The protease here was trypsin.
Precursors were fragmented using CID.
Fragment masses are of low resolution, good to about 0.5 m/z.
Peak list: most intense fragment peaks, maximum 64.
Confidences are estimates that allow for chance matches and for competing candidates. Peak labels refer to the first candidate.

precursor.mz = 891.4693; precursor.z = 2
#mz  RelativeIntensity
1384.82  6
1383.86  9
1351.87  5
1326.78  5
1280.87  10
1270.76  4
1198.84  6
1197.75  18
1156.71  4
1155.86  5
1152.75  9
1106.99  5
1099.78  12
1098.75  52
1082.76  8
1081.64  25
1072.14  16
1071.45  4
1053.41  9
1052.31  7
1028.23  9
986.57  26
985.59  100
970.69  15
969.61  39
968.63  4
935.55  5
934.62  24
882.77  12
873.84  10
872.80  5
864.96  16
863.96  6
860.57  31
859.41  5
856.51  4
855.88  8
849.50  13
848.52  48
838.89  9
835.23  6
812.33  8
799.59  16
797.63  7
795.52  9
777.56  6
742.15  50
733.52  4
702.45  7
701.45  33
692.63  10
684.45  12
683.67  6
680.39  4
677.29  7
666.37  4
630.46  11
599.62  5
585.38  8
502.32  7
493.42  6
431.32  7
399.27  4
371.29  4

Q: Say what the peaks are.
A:
431.32	y3 +QQR
502.32	y4 +A
630.46	y5 +Q
701.45	y6 +A
848.52	y7 +F
985.59	y8 +H
493.42	y8²⁺
1098.75	y9 +I
1197.75	y10 +V
599.62	y10²⁺
1326.78	y11 +E
1383.86	y12 +G
692.63	y12²⁺
742.15	y13²⁺ +V
799.59	y14²⁺ +D
835.23	y15²⁺ +A
399.27	b4
585.38	b6 +GE
684.45	b7 +V
797.63	b8 +I
934.62	b9 +H
1081.64	b10 +F
1152.75	b11 +A
1280.87	b12 +Q
1351.87	b13 +A
968.63	y8-NH3
666.37	b7-H2O
371.29	a4
882.77	precursor-H2O²⁺
702.45	y6+i
849.50	y7+i
935.55	b9+i
986.57	y8+i
1082.76	b10+i
1099.78	y9+i
1198.84	y10+i
1384.82	y12+i

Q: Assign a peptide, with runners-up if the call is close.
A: LADVGEVIHFAQAQQR [near certain]

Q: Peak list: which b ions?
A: b4, b6, b7, b8, b9, b10, b11, b12 and b13.

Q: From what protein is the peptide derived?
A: Anthranilate/para-aminobenzoate synthase component I (pabB, A0A0H3K7H3), residues 35 to 50.

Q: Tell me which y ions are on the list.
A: y3, y4, y5, y6, y7, y8, y9, y10, y11, y12, y13, y14 and y15.

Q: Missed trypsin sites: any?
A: It has none.